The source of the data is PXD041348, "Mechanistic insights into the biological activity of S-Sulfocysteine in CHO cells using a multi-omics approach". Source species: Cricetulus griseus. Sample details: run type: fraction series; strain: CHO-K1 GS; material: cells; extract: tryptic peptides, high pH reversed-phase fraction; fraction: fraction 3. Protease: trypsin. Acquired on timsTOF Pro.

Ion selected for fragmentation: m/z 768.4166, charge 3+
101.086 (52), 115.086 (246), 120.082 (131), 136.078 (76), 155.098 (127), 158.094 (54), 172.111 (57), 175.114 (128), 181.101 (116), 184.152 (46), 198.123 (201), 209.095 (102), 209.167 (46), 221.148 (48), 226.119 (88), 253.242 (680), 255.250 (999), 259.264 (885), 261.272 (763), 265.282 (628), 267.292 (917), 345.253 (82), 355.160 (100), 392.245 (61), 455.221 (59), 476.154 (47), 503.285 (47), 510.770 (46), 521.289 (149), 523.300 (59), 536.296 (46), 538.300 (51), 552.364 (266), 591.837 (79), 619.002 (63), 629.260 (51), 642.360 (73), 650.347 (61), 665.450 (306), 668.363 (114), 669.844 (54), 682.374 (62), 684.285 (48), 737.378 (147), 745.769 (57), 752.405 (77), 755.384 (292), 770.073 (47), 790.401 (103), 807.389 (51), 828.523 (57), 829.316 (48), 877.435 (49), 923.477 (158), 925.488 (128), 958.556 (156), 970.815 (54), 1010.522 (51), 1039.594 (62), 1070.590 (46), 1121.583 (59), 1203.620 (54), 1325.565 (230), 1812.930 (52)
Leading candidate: (tmtpro)-SEFSPAPTPQEYLTK(tmtpro) (99%)
PTMs: a TMTpro tag on the N-terminus and a TMTpro tag on K15
Elemental formula: C93[13C]14H165N19[15N]4O32
Calculated mass: 2302.2342 Da
Matched intensity: 22%
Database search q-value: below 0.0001
Residues the ladder does not order: P5-A6, P9-E11, T14-K15
Peaks accounted for:
101.086 (52) ?, 115.086 (246) ?, 120.082 (131) imm F, 136.078 (76) imm Y, 155.098 (127) ?, 158.094 (54) ?, 172.111 (57) ?, 175.114 (128) ?, 181.101 (116) ?, 184.152 (46) ?, 198.123 (201) ?, 209.095 (102) ?, 209.167 (46) ?, 221.148 (48) ?, 226.119 (88) ?, 253.242 (680) ?, 255.250 (999) ?, 259.264 (885) ?, 261.272 (763) ?, 265.282 (628) ?, 267.292 (917) ?, 345.253 (82) ?, 355.160 (100) int(PQE), 392.245 (61) b1, 455.221 (59) ?, 476.154 (47) ?, 503.285 (47) b2-H2O, 510.770 (46) ?, 521.289 (149) b2, 523.300 (59) ?, 536.296 (46) ?, 538.300 (51) ?, 552.364 (266) y2, 591.837 (79) y7(2+), 619.002 (63) ?, 629.260 (51) ?, 642.360 (73) y8(2+), 650.347 (61) b3-H2O, 665.450 (306) y3, 668.363 (114) b3, 669.844 (54) ?, 682.374 (62) y9-NH3(2+), 684.285 (48) ?, 737.378 (147) b4-H2O, 745.769 (57) ?, 752.405 (77) ?, 755.384 (292) b4, 770.073 (47) ?, 790.401 (103) ?, 807.389 (51) ?, 828.523 (57) y4, 829.316 (48) ?, 877.435 (49) ?, 923.477 (158) b6, 925.488 (128) ?, 958.556 (156) ?, 970.815 (54) ?, 1010.522 (51) ?, 1039.594 (62) ?, 1070.590 (46) ?, 1121.583 (59) b8, 1203.620 (54) ?, 1325.565 (230) ?, 1812.930 (52) ?